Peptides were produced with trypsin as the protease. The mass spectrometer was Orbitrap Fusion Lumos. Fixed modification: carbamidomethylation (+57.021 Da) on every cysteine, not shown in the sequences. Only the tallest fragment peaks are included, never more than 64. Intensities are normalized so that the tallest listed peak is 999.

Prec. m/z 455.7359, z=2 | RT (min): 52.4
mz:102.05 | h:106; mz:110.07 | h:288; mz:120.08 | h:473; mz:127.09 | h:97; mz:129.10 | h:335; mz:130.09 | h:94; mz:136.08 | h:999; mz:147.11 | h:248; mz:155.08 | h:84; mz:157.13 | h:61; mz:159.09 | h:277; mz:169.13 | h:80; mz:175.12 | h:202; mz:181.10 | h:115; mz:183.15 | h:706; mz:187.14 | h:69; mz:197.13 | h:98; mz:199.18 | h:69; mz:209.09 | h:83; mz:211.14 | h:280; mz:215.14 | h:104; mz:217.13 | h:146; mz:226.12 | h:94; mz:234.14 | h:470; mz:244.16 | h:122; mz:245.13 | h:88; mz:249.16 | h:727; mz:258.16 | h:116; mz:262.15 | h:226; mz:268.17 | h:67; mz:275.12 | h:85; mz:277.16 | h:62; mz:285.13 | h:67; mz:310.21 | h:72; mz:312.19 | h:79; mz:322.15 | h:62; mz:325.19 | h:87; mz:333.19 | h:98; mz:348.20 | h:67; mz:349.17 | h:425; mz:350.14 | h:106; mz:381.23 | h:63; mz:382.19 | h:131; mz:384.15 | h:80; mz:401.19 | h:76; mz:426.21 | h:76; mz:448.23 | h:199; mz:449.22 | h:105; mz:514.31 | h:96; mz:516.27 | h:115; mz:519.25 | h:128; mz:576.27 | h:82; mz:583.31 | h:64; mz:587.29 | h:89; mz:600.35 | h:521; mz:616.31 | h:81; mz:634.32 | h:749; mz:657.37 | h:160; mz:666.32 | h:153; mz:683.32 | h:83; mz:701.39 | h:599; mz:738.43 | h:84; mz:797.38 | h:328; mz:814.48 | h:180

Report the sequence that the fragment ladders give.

The precursor appears at m/z 455.7359 with charge 2+; its neutral mass is 909.457 Da.

Start at 19.018 (water plus a proton) and follow the y series from the C-terminus:
y1 147.11: +128.09 = K
y2 234.14: +87.03 = S
y3 349.17: +115.03 = D
y4 448.23: +99.06 = V
y5 634.32: +186.09 = W
y6 797.38: +163.06 = Y
Final y -> MH+: 113.08 = L/I

For the matched peptide, LYWVDSK, the calculated mass is 909.460 Da. Caveat: nothing in these steps tells L from I.

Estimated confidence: high
Marked peaks: {"129.10": "y1-H2O", "130.09": "y1-NH3", "136.08": "Y immonium", "147.11": "y1", "159.09": "W immonium", "234.14": "y2", "249.16": "a2", "277.16": "b2", "349.17": "y3", "448.23": "y4", "616.31": "y5-H2O", "634.32": "y5", "797.38": "y6"}